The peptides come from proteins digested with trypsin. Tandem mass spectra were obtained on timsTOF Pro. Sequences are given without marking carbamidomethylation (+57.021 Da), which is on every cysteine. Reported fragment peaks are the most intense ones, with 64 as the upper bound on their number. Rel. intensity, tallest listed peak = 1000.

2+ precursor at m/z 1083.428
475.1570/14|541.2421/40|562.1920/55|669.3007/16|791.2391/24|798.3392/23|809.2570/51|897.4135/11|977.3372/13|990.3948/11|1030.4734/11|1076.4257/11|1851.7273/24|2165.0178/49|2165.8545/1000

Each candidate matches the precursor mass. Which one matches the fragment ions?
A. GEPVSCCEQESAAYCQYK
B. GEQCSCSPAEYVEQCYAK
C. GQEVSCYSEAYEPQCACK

GEQCSCSPAEYVEQCYAK, listed as B.

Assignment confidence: secure
Fragment assignments: y4+ (541.24) | y5+ +Q (669.30) | y6+ +E (798.34) | y7+ +V (897.41) | y15+ (1851.73) | y16++ +Q (990.39) | b4+ (475.16) | b5+ +S (562.19) | b7+ +CS (809.26) | b9+ +PA (977.34) | b7-H2O+ (791.24) | precursor+ (2165.85)